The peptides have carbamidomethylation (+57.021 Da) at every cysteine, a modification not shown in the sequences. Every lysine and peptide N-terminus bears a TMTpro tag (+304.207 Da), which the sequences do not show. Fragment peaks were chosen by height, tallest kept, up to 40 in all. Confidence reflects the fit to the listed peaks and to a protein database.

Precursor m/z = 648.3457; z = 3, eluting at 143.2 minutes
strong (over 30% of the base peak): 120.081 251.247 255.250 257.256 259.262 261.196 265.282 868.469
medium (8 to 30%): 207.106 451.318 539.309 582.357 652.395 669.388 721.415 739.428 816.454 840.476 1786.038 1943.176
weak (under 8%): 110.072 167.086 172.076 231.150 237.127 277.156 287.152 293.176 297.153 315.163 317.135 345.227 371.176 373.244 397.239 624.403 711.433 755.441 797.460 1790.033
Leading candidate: FSLSEMQFSMK (confidence 99%)
Chemical formula: C75[13C]14H141N15[15N]4O24S2; Backbone bonds with an ion: 8 of 10; Precursor neutral mass: 1942.015 Da; Order not shown by the fragments: F1-S2, M6-Q7
Interpreted peaks:
ion	m/z
y1+	451.32
y2+	582.36
y3+	669.39
y4+	816.45
b2+	539.31
b3+	652.40
b4+	739.43
b5+	868.47
b4-H2O+	721.42
a3+	624.40
a4+	711.43
a5+	840.48
imm. F	120.08

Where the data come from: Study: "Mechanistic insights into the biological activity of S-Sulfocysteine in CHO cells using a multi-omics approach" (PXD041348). Organism of origin: Cricetulus griseus. Recorded for this sample: run type: fraction series; strain: CHO-K1 GS; material: cells; extract: tryptic peptides, high pH reversed-phase fraction; fraction: fraction 4. Proteins were digested with trypsin. Which instrument? timsTOF Pro.